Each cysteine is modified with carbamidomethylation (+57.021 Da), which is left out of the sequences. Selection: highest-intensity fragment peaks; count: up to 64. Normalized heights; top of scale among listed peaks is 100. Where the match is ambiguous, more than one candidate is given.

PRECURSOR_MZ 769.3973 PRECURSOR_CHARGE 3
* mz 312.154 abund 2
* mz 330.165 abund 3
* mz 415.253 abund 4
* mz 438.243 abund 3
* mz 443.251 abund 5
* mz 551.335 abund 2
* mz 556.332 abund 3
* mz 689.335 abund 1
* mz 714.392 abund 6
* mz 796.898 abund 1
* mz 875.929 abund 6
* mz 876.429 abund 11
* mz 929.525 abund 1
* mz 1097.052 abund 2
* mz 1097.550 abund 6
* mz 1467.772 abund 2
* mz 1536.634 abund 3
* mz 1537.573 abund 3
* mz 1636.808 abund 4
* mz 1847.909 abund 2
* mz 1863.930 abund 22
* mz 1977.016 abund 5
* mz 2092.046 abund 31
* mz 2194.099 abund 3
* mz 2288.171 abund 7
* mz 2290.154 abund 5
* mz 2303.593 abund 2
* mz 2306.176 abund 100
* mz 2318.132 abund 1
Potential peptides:
1) LTDIINNDHENVK(hib)YLPGHK	75%
2) other	25%
Observed mass: 2305.170 Da
Peak labels:
438.243: y4
551.335: y5 +L
714.392: y6 +Y
1636.808: y13
875.929: y14++ +N
1863.930: y15 +I
1977.016: y16 +I
2092.046: y17 +D
1097.052: y18++ +T
330.165: b3 +LTD
443.251: b4 +I
556.332: b5 +I
796.898: b13++
312.154: b3-H2O
415.253: a4
2306.176: p
876.429: y14++ 13C
1097.550: y18++ 13C

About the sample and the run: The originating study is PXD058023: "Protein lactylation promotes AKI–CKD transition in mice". The sample derives from Mus musculus. The study asks whether protein lactylation drives the transition from acute kidney injury to chronic kidney disease in mice. Severe and moderate ischemic AKI models (35 or 25 min bilateral renal ischemia) were compared, and the lactylome of kidney tissue was profiled over time after injury. Conditions of this sample: material: kidney. The digest was prepared with trypsin. Instrument used: timsTOF Pro. Where isotope peaks gave a fragment's charge, it was converted to its singly charged m/z.